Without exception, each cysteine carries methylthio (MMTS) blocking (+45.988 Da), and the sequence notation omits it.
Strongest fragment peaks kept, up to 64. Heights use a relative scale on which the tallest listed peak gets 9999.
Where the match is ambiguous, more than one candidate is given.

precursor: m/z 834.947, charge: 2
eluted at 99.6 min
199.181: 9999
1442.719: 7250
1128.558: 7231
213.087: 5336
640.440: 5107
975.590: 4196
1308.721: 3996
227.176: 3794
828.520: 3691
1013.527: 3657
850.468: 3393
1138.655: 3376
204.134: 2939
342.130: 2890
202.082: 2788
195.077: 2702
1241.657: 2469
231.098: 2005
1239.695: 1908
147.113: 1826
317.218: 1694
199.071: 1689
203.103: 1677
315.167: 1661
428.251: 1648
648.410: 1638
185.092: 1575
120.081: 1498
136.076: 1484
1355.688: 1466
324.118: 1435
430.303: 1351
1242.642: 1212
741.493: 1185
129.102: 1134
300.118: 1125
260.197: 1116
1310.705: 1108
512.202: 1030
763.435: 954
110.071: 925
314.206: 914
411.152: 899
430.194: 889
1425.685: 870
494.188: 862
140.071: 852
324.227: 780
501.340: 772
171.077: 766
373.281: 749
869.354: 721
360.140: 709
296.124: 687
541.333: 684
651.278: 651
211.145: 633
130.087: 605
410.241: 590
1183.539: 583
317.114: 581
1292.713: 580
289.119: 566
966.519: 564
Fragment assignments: 147.113 y1 +K, 260.197 y2 +I, 373.281 y3 +I, 501.340 y4 +Q, 648.410 y5 +F, 763.435 y6 +D, 850.468 y7 +S, 1013.527 y8 +Y, 1128.558 y9 +D, 1355.688 y11 +NL, 1442.719 y12 +S, 227.176 b2 +II, 314.206 b3 +S, 428.251 b4 +N, 541.333 b5 +L, 129.102 y1-H2O, 130.087 y1-NH3, 1425.685 y12-NH3, 410.241 b4-H2O, 199.181 a2, 202.082 internal-SN, 315.167 internal-ISN, 430.194 internal-SNLD, 120.081 imm. F, 136.076 imm. Y
Matches:
  IISNLDYSDFQIIK	99%
Mods: none
Elemental formula: C77H121N17O24
Explained intensity: 47%
Bonds covered: 12 of 13
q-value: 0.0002
Source protein: acylphosphatase (Acyp1, A0A0G2K899)
Protein positions: 201-214
Taxon: Rattus norvegicus
Measured neutral mass: 1667.879 Da
Residues the ladder does not order: none

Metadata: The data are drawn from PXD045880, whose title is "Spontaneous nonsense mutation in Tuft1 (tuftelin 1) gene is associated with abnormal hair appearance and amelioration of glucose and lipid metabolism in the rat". Sample species: Rattus norvegicus. Recorded for this sample: strain: BXH6 recombinant inbred; material: liver; genotype: wild type. Peptides were produced with trypsin as the protease. Instrument and fragmentation method: Orbitrap Exploris 480, HCD.